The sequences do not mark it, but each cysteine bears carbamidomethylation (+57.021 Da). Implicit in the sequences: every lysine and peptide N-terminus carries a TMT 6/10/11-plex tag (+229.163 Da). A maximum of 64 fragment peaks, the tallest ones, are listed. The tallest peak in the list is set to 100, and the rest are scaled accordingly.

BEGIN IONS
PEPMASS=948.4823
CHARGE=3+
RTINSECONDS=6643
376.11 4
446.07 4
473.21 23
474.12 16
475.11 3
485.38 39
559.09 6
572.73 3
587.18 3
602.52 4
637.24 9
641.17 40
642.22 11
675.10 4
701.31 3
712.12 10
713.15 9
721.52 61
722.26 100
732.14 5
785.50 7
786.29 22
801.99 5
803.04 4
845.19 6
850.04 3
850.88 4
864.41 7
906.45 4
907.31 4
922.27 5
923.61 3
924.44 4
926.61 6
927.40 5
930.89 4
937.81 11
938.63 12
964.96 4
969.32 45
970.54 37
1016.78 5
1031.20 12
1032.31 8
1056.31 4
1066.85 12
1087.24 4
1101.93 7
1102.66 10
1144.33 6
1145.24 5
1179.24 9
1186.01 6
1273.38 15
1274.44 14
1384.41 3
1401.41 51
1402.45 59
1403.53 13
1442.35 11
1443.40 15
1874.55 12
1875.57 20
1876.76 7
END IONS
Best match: EPFELGELEQPN(+0.98)GGFPCAPAPK [90%]
Modifications: deamidation on N12 | Elemental formula: C123[13C]8H197N27[15N]2O39S | Calculated monoisotopic mass: 2842.4253 Da | Bonds covered: 13 of 21 | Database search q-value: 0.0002 | Source protein: Endophilin-A2 (Sh3gl1, Q62419) | Protein positions: 261-282 | Taxon: Mus musculus | Order not shown by the fragments: E1-E4, G6-E7, P11-G13, P16-C17, P19-A20
Interpreted peaks:
376.11: y1
473.21: y2
641.17: y4
712.12: y5
969.32: y7
485.38: y7^2+
587.18: y9^2+
1442.35: y12
722.26: y12^2+
786.29: y13^2+
850.04: y14^2+
1056.31: y18^2+
732.14: b4
845.19: b5
1031.20: b7
1144.33: b8
1273.38: b9
637.24: b9^2+
1401.41: b10
864.41: b14^2+
1874.55: b15
937.81: b15^2+
1066.85: b17^2+
1101.93: b18^2+
1384.41: b10-NH3
642.22: y4 isotope
1032.31: b7 isotope
1145.24: b8 isotope
1274.44: b9 isotope

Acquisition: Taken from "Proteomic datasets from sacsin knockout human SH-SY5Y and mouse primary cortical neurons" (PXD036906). Origin (species): Mus musculus. For digestion, trypsin was used. The spectra were recorded with CID fragmentation. Fragment masses are of low resolution, good to about 0.5 m/z.